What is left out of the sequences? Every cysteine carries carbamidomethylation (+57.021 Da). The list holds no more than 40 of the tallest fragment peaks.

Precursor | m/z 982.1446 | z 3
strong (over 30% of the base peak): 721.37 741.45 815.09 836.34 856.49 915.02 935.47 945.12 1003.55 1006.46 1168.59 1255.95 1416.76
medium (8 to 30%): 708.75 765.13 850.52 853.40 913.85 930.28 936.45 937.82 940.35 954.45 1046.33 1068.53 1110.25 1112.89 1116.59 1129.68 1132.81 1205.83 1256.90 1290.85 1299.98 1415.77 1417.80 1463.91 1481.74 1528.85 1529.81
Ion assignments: 721.37 = y(6); 836.34 = y(7) +D; 935.47 = y(8) +V; 1006.46 = y(9) +A; 1416.76 = y(13); 1415.77 = b(12); 1528.85 = b(13) +L; 765.13 = b(13)++; 913.85 = b(16)++ +PAE; 1112.89 = b(20)++; 1205.83 = b(21)++ +W; 1255.95 = b(22)++ +T; 1299.98 = b(23)++ +S; 1290.85 = b(23)-H2O++; 708.75 = y(13)++ or b(12)++; 936.45 = y(8) M+1; 1417.80 = y(13) M+1
Assignment: KEFSLTCMITGFLPAEIAVDWTSN[Deamidated]GR 80%

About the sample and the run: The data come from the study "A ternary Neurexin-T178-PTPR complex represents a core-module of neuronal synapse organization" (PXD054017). The study covers Mus musculus and Rattus norvegicus. Sample details: material: brain membrane fraction; genotype: HA-CBLN1 knock-in; treatment: affinity purification with anti-HA-CBLN1; method: Orbitrap Elite, CID top10. Digest: trypsin. Fragment tolerance: 0.5 m/z.